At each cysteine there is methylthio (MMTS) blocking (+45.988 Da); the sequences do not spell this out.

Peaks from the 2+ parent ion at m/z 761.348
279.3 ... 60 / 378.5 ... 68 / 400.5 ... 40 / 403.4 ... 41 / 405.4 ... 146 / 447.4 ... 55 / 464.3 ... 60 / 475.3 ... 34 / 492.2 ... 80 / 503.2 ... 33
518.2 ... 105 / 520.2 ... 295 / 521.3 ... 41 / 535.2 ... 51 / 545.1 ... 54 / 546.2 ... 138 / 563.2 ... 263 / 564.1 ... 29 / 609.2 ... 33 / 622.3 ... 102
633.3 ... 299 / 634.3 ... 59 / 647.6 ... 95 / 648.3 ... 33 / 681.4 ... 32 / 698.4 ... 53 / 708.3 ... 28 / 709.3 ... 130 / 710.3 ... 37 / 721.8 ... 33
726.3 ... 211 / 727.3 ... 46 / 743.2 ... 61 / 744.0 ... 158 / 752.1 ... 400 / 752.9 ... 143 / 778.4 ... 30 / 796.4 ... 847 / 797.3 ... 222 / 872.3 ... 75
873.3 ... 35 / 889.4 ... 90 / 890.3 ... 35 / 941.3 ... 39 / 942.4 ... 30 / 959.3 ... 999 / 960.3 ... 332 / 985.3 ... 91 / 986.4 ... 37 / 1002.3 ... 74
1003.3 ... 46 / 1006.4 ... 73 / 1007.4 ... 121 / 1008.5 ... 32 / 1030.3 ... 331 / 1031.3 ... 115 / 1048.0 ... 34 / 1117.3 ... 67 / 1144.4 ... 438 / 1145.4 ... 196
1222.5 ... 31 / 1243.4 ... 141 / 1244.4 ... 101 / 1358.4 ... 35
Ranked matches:
1. YDVNAYYIDGSNK: 99%
Monoisotopic mass: 1520.6783 Da | Share of listed intensity explained: 83% | Measured neutral mass: 1520.681 Da | Order not fixed by the main ion series: Y1-D2, G10-K13
Matched peaks:
m/z 405.4: y4
m/z 464.3: a4
m/z 475.3: b4-NH3
m/z 492.2: b4
m/z 503.2: y5-NH3
m/z 520.2: y5
m/z 521.3: y5 13C
m/z 535.2: a5
m/z 545.1: b5-H2O
m/z 546.2: b5-NH3
m/z 563.2: b5
m/z 564.1: b5 13C
m/z 622.3: y11 2+
m/z 633.3: y6
m/z 634.3: y6 13C
m/z 698.4: a6
m/z 708.3: b6-H2O
m/z 709.3: b6-NH3
m/z 710.3: b6-NH3 13C
m/z 726.3: b6
m/z 727.3: b6 13C
m/z 752.1: precursor-H2O 2+
m/z 778.4: y7-H2O
m/z 796.4: y7
m/z 797.3: y7 13C
m/z 872.3: b7-NH3
m/z 873.3: b7-NH3 13C
m/z 889.4: b7
m/z 890.3: b7 13C
m/z 941.3: y8-H2O
m/z 959.3: y8
m/z 960.3: y8 13C
m/z 985.3: b8-NH3
m/z 986.4: b8-NH3 13C
m/z 1002.3: b8
m/z 1003.3: b8 13C
m/z 1030.3: y9
m/z 1031.3: y9 13C
m/z 1117.3: b9
m/z 1144.4: y10
m/z 1145.4: y10 13C
m/z 1243.4: y11 or b11-H2O

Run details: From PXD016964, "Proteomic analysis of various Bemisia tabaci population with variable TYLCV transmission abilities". The biological source of the sample is Bemisia tabaci. The protease used was trypsin. The instrument was LTQ Orbitrap Velos. Fragment masses are of low resolution, good to about 0.5 m/z.